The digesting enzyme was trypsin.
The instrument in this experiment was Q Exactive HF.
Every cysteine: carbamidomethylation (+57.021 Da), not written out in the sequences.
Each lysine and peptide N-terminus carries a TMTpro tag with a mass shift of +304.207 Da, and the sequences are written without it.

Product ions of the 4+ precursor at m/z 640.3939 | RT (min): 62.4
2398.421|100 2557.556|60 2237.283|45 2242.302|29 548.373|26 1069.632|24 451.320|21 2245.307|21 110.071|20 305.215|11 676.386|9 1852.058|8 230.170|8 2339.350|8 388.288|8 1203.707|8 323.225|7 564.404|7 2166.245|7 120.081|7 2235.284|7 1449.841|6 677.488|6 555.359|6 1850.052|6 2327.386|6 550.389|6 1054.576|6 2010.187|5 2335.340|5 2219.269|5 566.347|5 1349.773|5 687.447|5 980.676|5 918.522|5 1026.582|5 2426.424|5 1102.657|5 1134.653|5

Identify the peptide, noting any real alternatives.
KSMFTFVEKPK
Conf.: high

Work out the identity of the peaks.
- 548.373: y2
- 451.320: y1
- 305.215: tag ion
- 1203.707: b5
- 120.081: Imm-F
- 1449.841: b7
- 555.359: y4^2+
- 980.676: y3
- 1102.657: b4

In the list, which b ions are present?
b4, b5 and b7.